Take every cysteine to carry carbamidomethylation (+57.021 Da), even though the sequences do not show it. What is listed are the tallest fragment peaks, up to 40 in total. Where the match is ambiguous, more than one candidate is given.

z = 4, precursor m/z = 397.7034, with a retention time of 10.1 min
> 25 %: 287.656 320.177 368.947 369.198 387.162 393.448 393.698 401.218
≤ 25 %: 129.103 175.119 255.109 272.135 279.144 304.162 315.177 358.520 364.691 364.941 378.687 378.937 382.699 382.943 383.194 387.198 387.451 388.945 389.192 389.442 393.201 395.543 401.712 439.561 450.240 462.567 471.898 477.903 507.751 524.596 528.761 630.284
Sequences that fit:
* DRDKDRVENRER [very high, 99%]
Mods: none
Formula: C61H106N26O24
Theoretical neutral mass: 1586.7873 Da
Precursor mass error: -1.8 ppm
Explained intensity: 73%
Bonds covered: 9 of 11
From protein: Protein PRRC2C-like (LOC113493000, A0A7E5VE28)
Residues: 424-435
Protein's organism: Trichoplusia ni
Neutral mass: 1586.784 Da
Order not shown by the fragments: V7-E8, N9-R10
Fragment annotation:
393.448  p-NH3++++
393.698  b6++
287.656  y4++
368.947  y11++++
401.218  y9+++
369.198  y11++++ 13C
320.177  y7+++
387.162  b3
507.751  b8++
401.712  y6++
393.201  p-H2O++++
175.119  y1
439.561  y10+++
528.761  y8-NH3++
471.898  b11+++
630.284  b5
255.109  b2-NH3
358.520  y8+++
279.144  y4-NH3++
304.162  y2
272.135  b2

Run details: The sample was obtained from Trichoplusia ni. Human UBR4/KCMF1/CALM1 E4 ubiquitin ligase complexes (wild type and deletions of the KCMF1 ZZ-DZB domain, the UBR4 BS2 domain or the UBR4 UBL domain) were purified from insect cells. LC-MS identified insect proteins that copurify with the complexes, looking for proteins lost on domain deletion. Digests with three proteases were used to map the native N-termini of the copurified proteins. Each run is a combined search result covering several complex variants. Recorded for this sample: strain: High Five cells; material: purified recombinant human UBR4/KCMF1/CALM1 complex with copurified insect proteins; extract: HisTrap affinity and size-exclusion purification. The digestion used Asp-N. For these measurements the instrument was Orbitrap Exploris 480 and fragmentation was done by HCD.